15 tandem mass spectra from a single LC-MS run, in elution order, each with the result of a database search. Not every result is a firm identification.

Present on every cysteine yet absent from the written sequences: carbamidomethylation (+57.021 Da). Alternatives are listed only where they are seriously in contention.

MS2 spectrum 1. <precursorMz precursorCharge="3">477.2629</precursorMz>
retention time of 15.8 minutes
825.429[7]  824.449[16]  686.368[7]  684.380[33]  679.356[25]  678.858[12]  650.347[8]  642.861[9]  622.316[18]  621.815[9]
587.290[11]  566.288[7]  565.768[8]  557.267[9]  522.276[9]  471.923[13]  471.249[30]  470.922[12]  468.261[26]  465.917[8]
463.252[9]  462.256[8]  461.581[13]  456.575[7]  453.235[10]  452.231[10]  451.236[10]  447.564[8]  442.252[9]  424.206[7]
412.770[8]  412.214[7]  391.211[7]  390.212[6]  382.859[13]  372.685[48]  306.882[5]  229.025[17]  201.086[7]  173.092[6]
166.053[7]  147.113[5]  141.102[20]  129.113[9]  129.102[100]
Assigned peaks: none made
Interpretation: no peptide assigned
Neutral mass: 1428.767 Da

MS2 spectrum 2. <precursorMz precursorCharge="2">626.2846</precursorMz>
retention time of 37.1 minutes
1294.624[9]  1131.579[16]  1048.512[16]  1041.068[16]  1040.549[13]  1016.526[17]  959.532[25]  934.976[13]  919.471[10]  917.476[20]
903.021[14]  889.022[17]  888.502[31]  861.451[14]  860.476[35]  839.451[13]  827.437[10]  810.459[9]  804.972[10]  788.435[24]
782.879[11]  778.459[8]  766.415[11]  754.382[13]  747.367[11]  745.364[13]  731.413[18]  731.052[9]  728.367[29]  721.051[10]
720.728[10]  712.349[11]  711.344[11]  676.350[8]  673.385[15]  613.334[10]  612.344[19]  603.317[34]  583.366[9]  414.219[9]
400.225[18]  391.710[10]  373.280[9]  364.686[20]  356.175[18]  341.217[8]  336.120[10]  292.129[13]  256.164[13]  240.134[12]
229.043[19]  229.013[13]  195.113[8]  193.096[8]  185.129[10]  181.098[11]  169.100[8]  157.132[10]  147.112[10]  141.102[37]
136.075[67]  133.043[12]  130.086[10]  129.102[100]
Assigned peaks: none made
Interpretation: unassigned
Neutral mass: 1250.555 Da
Part of the spectrum fits: KDRVNDVCTNGQDLIK (3+), giving 147.112 (y(1)) | 373.280 (y(3)) | 673.385 (y(6)) | 728.367 (b(6)) | 827.437 (b(7)) | 1048.512 (y(9))

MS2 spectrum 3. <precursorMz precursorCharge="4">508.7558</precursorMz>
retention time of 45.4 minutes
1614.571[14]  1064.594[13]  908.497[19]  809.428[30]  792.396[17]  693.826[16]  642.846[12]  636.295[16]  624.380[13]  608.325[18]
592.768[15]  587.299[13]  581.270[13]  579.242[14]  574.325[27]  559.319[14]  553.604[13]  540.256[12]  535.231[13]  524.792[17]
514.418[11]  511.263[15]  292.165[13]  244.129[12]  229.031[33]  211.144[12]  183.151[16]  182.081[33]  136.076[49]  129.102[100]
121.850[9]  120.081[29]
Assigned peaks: 120.081 (imm F) | 136.076 (imm Y) | 559.319 (b(5)) | 693.826 (y(11)++) | 792.396 (b(7)-NH3) | 809.428 (b(7)) | 908.497 (b(8)) | 1064.594 (b(9))
Interpretation: KPSFVSYVRPEEIHTNE
Probability correct: 90%
Lower-ranked matches: -
Error: -5.9 ppm
Backbone bonds with an ion: 5 of 16
Protein: Myotubularin-related protein 12 (MTMR12, Q9C0I1)
Neutral mass: 2030.994 Da

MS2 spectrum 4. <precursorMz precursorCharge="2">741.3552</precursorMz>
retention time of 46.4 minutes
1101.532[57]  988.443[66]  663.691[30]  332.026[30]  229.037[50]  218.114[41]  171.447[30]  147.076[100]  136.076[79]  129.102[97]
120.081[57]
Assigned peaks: 136.076 (imm Y) | 147.076 (y(1)) | 218.114 (y(2)) | 988.443 (b(9)) | 1101.532 (b(10))
Interpretation: KSQICDNAALYAQ
Probability correct: 90%
Lower-ranked matches: -
Error: -1.5 ppm
Backbone bonds with an ion: 4 of 12
Protein: Exportin-2 (CSE1L, P55060)
Neutral mass: 1480.696 Da

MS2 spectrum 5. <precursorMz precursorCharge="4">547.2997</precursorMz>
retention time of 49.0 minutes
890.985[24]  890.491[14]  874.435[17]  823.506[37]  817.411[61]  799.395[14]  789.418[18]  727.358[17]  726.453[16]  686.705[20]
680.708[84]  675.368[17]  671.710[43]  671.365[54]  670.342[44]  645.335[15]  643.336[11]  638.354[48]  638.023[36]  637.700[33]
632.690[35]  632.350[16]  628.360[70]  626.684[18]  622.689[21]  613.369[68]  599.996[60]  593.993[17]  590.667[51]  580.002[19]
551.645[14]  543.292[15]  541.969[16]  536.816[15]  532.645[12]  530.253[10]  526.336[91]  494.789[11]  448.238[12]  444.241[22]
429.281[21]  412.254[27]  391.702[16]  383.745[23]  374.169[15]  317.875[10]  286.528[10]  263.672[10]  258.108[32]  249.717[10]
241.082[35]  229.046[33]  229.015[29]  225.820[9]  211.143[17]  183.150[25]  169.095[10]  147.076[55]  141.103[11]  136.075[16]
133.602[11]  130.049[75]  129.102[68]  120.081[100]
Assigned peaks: none made
Interpretation: unknown
Neutral mass: 2185.170 Da

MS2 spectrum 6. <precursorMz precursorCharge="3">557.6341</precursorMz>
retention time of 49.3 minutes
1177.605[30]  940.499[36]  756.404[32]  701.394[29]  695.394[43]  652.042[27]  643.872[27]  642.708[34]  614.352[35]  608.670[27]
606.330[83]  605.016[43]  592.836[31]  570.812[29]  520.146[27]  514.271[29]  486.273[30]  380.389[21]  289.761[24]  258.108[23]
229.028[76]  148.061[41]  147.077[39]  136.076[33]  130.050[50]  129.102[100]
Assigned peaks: 130.050 (y(1)-H2O) | 148.061 (y(1)) | 258.108 (y(2)-H2O) | 514.271 (b(8)++) | 570.812 (b(9)++) | 606.330 (b(10)++) | 940.499 (b(7))
Interpretation: KELHRFESIAIAQE
Probability correct: 90%
Lower-ranked matches: -
Error: +1.0 ppm
Backbone bonds with an ion: 5 of 13
Protein: Transmembrane protein 65 (TMEM65, Q6PI78)
Neutral mass: 1669.880 Da

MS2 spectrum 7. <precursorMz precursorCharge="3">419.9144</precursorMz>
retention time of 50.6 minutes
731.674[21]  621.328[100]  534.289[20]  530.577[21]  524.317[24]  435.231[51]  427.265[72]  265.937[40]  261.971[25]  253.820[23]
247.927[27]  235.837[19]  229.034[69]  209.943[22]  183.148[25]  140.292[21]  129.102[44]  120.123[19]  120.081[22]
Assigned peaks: 120.081 (b(2)-H2O++) | 427.265 (b(4)) | 435.231 (y(3)) | 524.317 (b(5)) | 621.328 (y(5))
Interpretation: KQAVPISVPRY
Probability correct: 90%
Lower-ranked matches: -
Error: -2.2 ppm
Backbone bonds with an ion: 4 of 10
Protein: Sorting nexin-27 (SNX27, Q96L92)
Neutral mass: 1256.721 Da

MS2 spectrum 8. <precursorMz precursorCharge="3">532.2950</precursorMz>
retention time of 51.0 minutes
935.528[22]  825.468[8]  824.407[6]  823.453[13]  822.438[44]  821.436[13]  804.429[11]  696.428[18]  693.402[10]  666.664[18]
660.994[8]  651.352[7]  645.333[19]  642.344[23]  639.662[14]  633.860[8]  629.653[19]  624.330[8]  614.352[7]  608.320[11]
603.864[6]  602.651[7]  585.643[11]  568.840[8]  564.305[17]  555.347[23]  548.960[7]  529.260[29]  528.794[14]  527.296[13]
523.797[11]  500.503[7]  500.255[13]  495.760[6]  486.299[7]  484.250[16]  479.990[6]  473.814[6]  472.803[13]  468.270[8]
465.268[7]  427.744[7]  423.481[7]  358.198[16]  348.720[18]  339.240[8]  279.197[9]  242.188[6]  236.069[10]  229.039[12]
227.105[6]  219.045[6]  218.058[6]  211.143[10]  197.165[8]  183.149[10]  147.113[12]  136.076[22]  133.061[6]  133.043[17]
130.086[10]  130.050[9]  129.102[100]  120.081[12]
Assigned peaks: 130.050 (y(1)-H2O) | 348.720 (y(6)++) | 358.198 (y(3)) | 468.270 (y(8)-H2O++) | 486.299 (y(4)) | 529.260 (b(5)) | 614.352 (a(6)) | 624.330 (b(6)-H2O) | 642.344 (b(6)) | 696.428 (y(6)) | 825.468 (y(7)) | 935.528 (y(8)-H2O)
Interpretation: KSSPEIQEPIKPLE
Probability correct: 90%
Lower-ranked matches: -
Error: +1.1 ppm
Backbone bonds with an ion: 6 of 13
Protein: RAB11-binding protein RELCH (RELCH, Q9P260)
Neutral mass: 1593.863 Da

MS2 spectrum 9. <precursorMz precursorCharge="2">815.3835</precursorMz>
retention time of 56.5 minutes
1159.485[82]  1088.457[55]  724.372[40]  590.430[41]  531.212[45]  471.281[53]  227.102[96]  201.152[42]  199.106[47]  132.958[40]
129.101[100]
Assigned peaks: 471.281 (y(4)) | 1088.457 (b(9)) | 1159.485 (b(10))
Interpretation: KNQDEESQEAPELL
Probability correct: 60%
Lower-ranked matches: anything else (40%)
Neutral mass: 1628.752 Da

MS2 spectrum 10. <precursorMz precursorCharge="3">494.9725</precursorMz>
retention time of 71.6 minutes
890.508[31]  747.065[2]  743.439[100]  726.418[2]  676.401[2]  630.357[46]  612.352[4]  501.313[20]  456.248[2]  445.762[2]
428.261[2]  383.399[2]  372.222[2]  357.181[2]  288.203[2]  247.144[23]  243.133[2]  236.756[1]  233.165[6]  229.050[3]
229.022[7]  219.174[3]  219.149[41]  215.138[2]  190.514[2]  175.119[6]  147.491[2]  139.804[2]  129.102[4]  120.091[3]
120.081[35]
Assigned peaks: 129.102 (b(2)++) | 456.248 (internal QLVD) | 630.357 (y(6)) | 743.439 (y(7))
Interpretation: KKGKAINIGQLVDV
Probability correct: 30%
Lower-ranked matches: LEQKLKEIRNLV (25%); anything else (45%)
Neutral mass: 1481.896 Da

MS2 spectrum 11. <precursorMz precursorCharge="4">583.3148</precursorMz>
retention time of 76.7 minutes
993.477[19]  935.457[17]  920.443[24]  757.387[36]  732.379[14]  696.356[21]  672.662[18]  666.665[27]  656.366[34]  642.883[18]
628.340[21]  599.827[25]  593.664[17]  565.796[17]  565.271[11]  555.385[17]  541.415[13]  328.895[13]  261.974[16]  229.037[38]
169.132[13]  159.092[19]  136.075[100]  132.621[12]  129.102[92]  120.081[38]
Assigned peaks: 136.075 (imm Y) | 159.092 (imm W) | 599.827 (b(10)++) | 628.340 (y(5)) | 656.366 (b(11)++) | 757.387 (y(6)) | 920.443 (y(7))
Interpretation: KGTGLHRYVWLVYEQDRPL
Probability correct: 90%
Lower-ranked matches: -
Error: -1.3 ppm
Backbone bonds with an ion: 5 of 18
Protein: Phosphatidylethanolamine-binding protein 1 (PEBP1, P30086)
Neutral mass: 2329.230 Da

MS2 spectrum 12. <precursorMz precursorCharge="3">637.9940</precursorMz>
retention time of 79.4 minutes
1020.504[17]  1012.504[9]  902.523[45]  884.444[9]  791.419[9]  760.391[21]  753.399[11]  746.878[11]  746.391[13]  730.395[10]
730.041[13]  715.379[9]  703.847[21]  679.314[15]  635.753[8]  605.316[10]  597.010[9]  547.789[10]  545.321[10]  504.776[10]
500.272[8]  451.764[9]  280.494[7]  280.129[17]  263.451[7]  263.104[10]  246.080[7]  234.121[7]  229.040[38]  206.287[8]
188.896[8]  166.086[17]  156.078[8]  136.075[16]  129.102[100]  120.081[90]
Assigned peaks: 120.081 (imm F) | 166.086 (y(1)) | 263.104 (y(2)-NH3) | 280.129 (y(2)) | 500.272 (internal KEEL) | 703.847 (b(12)++) | 715.379 (b(6)-H2O) | 760.391 (b(13)++) | 1020.504 (b(9))
Interpretation: KFEQLSESAKEELINF
Probability correct: 90%
Lower-ranked matches: -
Error: -1.2 ppm
Backbone bonds with an ion: 5 of 15
Protein: Sorting nexin-5 (SNX5, Q9Y5X3)
Neutral mass: 1910.960 Da

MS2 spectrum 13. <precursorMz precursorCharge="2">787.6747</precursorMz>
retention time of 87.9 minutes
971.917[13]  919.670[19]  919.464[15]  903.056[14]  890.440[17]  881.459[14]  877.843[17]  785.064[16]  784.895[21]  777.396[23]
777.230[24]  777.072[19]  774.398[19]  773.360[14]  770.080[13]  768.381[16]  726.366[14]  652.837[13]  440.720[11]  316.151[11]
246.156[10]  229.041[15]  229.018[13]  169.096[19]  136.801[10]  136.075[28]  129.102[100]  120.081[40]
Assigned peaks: none made
Interpretation: no confident match
Neutral mass: 1573.335 Da

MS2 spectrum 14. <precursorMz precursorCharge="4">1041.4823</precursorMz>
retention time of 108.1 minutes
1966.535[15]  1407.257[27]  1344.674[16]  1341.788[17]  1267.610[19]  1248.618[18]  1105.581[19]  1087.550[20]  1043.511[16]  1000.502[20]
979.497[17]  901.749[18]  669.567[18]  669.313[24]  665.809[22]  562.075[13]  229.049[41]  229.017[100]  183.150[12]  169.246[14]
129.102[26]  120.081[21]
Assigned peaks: none made
Interpretation: unassigned
Neutral mass: 4161.900 Da

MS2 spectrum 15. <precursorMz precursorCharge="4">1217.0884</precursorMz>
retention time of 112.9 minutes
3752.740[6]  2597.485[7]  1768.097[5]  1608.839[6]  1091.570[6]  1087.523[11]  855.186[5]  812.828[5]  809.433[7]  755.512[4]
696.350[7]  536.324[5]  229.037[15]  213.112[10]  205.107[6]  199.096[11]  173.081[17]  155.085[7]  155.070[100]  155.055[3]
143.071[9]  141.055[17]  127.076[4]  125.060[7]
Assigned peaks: none made
Interpretation: unidentified
Neutral mass: 4864.324 Da

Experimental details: Sample source (organism): Homo sapiens. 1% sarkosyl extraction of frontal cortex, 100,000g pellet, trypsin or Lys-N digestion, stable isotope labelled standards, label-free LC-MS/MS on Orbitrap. The sample: material: frontal cortex; clinical group: Alzheimer's disease. Digestion enzyme: Lys-N. Tandem mass spectra were obtained on Orbitrap Eclipse by means of HCD fragmentation.